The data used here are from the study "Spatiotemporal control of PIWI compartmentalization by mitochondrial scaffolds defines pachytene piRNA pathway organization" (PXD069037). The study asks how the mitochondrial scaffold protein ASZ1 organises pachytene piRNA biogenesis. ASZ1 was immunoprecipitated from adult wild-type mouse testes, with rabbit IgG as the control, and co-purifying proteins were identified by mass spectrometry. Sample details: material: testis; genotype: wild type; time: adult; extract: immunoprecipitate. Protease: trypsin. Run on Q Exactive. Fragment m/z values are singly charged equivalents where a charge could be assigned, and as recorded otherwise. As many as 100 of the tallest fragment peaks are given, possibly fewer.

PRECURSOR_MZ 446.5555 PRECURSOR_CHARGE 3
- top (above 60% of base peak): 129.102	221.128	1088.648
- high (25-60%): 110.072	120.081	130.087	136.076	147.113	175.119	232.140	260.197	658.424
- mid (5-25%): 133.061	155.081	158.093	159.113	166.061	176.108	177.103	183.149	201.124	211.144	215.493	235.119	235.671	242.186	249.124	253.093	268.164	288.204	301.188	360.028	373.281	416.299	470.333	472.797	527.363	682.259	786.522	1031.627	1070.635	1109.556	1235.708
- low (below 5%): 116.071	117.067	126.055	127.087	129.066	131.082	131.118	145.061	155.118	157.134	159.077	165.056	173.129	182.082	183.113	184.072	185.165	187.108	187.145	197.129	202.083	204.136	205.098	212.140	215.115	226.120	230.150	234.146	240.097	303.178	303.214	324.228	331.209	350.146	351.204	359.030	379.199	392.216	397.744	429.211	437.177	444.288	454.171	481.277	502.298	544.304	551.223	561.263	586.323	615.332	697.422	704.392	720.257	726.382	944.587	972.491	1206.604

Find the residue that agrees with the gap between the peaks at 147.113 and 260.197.
The gap equals 113.084 and corresponds to leucine or isoleucine (L/I), which has a residue mass of 113.084.

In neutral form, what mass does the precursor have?
The neutral mass is 1336.645 Da, from (m/z − 1.00728) × 3.

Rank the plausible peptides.
MPHDSNEGPILK
Confidence in the match: 99%

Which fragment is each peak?
110.072 (imm(H)); 129.102 (y1-H2O); 130.087 (y1-NH3); 147.113 (y1); 187.145 (y3++); 235.671 (y4++); 242.186 (y2-H2O); 260.197 (y2); 373.281 (y3); 470.333 (y4); 527.363 (y5); 682.259 (b6); 972.491 (y9); 1109.556 (y10); 1206.604 (y11)

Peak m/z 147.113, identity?
You are looking at y1 at m/z 147.113, which corresponds to the last residue (K), charge 1+.